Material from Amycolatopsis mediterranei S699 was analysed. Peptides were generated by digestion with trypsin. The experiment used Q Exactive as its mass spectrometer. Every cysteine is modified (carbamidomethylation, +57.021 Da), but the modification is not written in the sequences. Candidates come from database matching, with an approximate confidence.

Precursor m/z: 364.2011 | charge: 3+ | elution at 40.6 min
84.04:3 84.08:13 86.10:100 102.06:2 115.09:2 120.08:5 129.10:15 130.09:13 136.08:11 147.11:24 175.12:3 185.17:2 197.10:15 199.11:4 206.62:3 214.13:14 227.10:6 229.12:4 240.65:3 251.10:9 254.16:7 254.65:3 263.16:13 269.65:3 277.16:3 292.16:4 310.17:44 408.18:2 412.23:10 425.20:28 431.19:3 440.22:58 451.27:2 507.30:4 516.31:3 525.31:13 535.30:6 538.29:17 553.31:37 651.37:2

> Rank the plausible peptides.
* GRPELIDYK	99%

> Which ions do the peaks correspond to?
- 86.10: immonium L/I
- 440.22: b4
- 310.17: y2
- 553.31: b5
- 425.20: y3
- 147.11: y1
- 538.29: y4
- 129.10: y1-H2O
- 197.10: b2-NH3
- 214.13: b2
- 525.31: a5
- 130.09: y1-NH3
- 84.08: immonium K-NH3
- 136.08: immonium Y
- 412.23: a4
- 535.30: b5-H2O
- 227.10: internal-PE
- 199.11: internal-PE-CO
- 292.16: y2-H2O
- 229.12: internal-ID
- 277.16: b5(2+)
- 269.65: y4(2+)
- 84.04: immonium E-H2O
- 651.37: y5
- 102.06: immonium E
- 408.18: y3-NH3